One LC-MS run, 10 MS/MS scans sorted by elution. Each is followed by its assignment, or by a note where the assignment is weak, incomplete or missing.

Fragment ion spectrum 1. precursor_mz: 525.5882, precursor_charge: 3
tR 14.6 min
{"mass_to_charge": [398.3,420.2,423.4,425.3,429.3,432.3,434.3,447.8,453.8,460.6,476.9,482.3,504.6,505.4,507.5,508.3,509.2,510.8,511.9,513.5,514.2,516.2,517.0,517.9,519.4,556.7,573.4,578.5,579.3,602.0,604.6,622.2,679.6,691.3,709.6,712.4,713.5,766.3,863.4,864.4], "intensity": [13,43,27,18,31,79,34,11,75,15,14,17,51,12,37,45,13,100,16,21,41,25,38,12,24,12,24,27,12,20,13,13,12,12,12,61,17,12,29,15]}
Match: (+57.02)-TDRPGKPGSSDTSGR
Reliability: low, 40%
Runners-up: TDRPGK(+57.02)PGSSDTSGR - very low, 25%; TD(+57.02)RPGKPGSSDTSGR - very low, 5%; other - very low, 30%
The doubt is over which residue is modified.
Assignments (best match):
420.2 y4
622.2 y6
766.3 y8
863.4 y9
432.3 y9^2+
573.4 y12^2+
712.4 b6
578.5 b11^2+
713.5 b6 13C
864.4 y9 13C

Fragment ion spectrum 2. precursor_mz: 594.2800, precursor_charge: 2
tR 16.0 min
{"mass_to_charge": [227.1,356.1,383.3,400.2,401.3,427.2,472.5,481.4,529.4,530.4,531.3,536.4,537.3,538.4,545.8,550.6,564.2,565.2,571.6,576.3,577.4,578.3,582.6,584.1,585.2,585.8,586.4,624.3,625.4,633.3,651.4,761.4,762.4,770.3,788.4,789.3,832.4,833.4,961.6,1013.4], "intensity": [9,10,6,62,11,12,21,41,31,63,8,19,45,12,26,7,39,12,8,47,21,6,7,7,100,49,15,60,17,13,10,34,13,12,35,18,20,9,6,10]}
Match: PEEAHSHPQR
Reliability: high, 99%
Assignments:
400.2 y3
537.3 y4
624.3 y5
761.4 y6
832.4 y7
961.6 y8
481.4 y8^2+
545.8 y9^2+
227.1 b2
356.1 b3
427.2 b4
564.2 b5
651.4 b6
788.4 b7
1013.4 b9
383.3 y3-NH3
633.3 b6-H2O
770.3 b7-H2O
585.2 precursor-H2O^2+
401.3 y3 13C
538.4 y4 13C
565.2 b5 13C
625.4 y5 13C
762.4 y6 13C
789.3 b7 13C
833.4 y7 13C

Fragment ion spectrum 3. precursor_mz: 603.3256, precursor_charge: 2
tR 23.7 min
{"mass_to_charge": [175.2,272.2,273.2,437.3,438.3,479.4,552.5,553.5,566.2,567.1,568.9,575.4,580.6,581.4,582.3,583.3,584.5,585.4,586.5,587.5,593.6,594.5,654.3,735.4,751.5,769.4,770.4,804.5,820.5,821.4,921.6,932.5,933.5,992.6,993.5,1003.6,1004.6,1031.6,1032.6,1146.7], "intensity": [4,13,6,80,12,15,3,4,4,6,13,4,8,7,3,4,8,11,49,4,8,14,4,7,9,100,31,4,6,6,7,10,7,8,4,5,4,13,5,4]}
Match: (+57.02)-RAGLGAADYVR
Reliability: medium, 80%
Runners-up: other - very low, 20%
Assignments:
175.2 y1
437.3 y3
552.5 y4
751.5 y7
921.6 y9
992.6 y10
583.3 b6
654.3 b7
769.4 b8
932.5 b9
1031.6 b10
1003.6 a10
594.5 precursor-H2O^2+
770.4 b8 13C
933.5 b9 13C
993.5 y10 13C
1032.6 b10 13C

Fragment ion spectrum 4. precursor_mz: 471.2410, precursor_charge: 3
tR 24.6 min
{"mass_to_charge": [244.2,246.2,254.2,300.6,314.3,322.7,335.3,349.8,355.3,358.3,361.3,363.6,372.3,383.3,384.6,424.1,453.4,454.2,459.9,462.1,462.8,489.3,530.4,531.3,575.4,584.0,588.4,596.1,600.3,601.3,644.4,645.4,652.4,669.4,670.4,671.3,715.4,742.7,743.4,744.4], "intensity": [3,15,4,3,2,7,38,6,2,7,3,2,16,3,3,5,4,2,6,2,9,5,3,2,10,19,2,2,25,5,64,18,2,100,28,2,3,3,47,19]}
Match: RPEFNVPT(-18.01)QDAR
Reliability: fairly high, 85%
Runners-up: other - very low, 15%
Assignments:
246.2 y2
361.3 y3
489.3 y4
669.4 y6
335.3 y6^2+
254.2 b2
383.3 b3
530.4 b4
644.4 b5
322.7 b5^2+
743.4 b6
372.3 b6^2+
584.0 b10^2+
355.3 a3
645.4 b5 13C
670.4 y6 13C
744.4 b6 13C

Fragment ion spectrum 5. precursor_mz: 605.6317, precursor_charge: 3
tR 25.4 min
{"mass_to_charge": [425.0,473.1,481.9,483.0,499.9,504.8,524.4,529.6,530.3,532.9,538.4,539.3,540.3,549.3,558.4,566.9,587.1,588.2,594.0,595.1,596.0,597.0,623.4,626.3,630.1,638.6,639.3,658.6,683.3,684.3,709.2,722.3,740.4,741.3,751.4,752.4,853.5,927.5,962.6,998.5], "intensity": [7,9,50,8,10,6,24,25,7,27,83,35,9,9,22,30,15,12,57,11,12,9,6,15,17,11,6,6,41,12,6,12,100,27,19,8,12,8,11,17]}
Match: LSIH(+57.02)DQPNLGGSGGYSR
Reliability: low, 45%
Runners-up: (+57.02)-LSIHDQPNLGGSGGYSR - very low, 20%; LSIHD(+57.02)QPNLGGSGGYSR - very low, 5%; other - very low, 30%
The doubt is over which residue is modified.
Assignments (best match):
539.3 y5
626.3 y6
683.3 y7
740.4 y8
853.5 y9
532.9 y11^2+
623.4 b5
962.6 b8
481.9 b8^2+
538.4 b9^2+
566.9 b10^2+
722.3 y8-H2O
751.4 b6 or y14^2+
540.3 y5 13C
684.3 y7 13C
741.3 y8 13C

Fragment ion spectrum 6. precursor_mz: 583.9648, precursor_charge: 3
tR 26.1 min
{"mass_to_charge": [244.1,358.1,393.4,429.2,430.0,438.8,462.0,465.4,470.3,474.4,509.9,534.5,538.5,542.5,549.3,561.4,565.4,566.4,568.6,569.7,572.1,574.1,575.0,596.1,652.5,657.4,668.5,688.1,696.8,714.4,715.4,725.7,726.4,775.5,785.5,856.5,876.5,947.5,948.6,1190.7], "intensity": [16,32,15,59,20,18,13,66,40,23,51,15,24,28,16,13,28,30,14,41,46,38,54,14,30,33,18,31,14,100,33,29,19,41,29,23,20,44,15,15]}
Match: EAVDAH(+57.02)LTAAGDLANPK
Reliability: medium, 70%
Runners-up: other - very low, 30%
Assignments:
244.1 y2
542.5 y5
657.4 y6
714.4 y7
785.5 y8
393.4 y8^2+
856.5 y9
668.5 y13^2+
725.7 y14^2+
775.5 y15^2+
696.8 b14^2+
876.5 b8-H2O
438.8 b8-H2O^2+
947.5 b9-H2O
474.4 b9-H2O^2+
509.9 b10-H2O^2+
538.5 b11-H2O^2+
596.1 b12-H2O^2+
652.5 b13-H2O^2+
688.1 b14-H2O^2+
358.1 y3 or y7^2+
429.2 y4 or y9^2+
715.4 y7 13C
948.6 b9-H2O 13C

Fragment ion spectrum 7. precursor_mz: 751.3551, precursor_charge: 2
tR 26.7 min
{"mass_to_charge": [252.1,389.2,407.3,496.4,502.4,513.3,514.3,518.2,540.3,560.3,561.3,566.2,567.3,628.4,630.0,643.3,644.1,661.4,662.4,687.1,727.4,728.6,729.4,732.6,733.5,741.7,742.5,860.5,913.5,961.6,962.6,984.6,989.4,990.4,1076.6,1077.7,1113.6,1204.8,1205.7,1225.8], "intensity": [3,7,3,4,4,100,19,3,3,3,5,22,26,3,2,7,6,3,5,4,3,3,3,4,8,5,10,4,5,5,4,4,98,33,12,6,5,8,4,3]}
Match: M(+15.99)GSD(-18.01)EASVVDPQLR
Reliability: very low, 20%
Runners-up: M(+15.99)GS(-18.01)DEASVVDPQLR - very low, 15%; other - medium, 65%
The doubt is over which residue is modified.
Assignments (best match):
513.3 y4
628.4 y5
727.4 y6
913.5 y8
984.6 y9
1113.6 y10
389.2 b4
518.2 b5
989.4 b10
561.3 a6
742.5 precursor-H2O^2+
514.3 y4 13C
990.4 b10 13C

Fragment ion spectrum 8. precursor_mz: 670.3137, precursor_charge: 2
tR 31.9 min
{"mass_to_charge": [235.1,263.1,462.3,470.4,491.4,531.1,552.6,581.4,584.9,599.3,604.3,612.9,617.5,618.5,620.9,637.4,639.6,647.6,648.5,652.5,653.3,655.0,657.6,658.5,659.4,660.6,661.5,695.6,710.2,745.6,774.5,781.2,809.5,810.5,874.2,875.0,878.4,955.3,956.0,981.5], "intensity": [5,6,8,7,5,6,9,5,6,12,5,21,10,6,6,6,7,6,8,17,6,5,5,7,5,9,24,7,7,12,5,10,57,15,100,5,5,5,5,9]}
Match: DGWGDPIHTWR
Reliability: high, 99%
Assignments:
462.3 y3
599.3 y4
809.5 y6
981.5 y8
491.4 y8^2+
612.9 y10^2+
531.1 b5
878.4 b8
581.4 y4-H2O
661.5 precursor-H2O^2+
810.5 y6 13C

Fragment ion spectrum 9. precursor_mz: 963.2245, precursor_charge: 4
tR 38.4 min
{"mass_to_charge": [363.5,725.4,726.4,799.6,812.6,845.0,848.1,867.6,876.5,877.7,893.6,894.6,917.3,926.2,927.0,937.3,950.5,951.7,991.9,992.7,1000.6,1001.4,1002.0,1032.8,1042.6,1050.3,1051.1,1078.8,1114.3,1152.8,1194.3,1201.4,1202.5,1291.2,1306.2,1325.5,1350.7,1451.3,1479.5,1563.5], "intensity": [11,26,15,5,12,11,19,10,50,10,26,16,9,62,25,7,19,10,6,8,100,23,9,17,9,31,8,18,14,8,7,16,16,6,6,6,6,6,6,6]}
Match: GIANDPNQNGGYPEFLVNVVGAN(+0.98)GTVVSDGPAPLDQPR
Reliability: medium, 80%
Runners-up: other - very low, 20%
Assignments:
725.4 y6
363.5 y6^2+
893.6 y8
950.5 y9
1152.8 y11
1350.7 y13
812.6 y16^2+
848.1 y17^2+
926.2 y19^2+
1032.8 y21^2+
1325.5 y26^2+
1201.4 b12
1000.6 b19^2+
1050.3 b20^2+
1078.8 b21^2+
1114.3 b22^2+
1479.5 b30^2+
1563.5 b32^2+
1291.2 b26-H2O^2+
876.5 y18^2+ or y8-NH3
917.3 y19-H2O^2+ or y19-NH3^2+
726.4 y6 13C
894.6 y8 13C
951.7 y9 13C

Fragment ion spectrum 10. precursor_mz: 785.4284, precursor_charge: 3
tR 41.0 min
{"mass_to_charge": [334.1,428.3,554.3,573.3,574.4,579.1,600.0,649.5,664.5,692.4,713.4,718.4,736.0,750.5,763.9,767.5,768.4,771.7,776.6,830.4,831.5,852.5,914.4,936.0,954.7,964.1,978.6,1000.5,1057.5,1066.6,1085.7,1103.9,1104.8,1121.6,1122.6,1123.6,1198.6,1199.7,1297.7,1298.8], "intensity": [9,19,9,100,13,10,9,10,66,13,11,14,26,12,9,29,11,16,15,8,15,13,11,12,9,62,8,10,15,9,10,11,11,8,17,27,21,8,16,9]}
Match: LVGDVPIYDIIVGN(+0.98)GDGEVPLAK
Reliability: fairly high, 85%
Runners-up: other - very low, 15%
Assignments:
428.3 y4
713.4 y7
1000.5 y10
1057.5 y11
579.1 y12^2+
936.0 y18^2+
1198.6 b11
600.0 b11^2+
1297.7 b12
649.5 b12^2+
763.9 b15^2+
914.4 b18^2+
964.1 b19^2+
1104.8 b22^2+
1199.7 b11 13C
1298.8 b12 13C

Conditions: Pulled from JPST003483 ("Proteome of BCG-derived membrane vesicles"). The sample under study is from Mycobacterium tuberculosis variant bovis BCG. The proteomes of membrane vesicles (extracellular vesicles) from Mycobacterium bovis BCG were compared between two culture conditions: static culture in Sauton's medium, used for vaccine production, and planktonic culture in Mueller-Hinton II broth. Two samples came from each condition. Conditions of this sample: strain: BCG; material: membrane vesicles; extract: SDS-PAGE in-gel tryptic digest. The enzyme used for digestion was trypsin. The mass spectrometer was LTQ Orbitrap Velos Pro. Fragment m/z values are accurate only to about 0.5.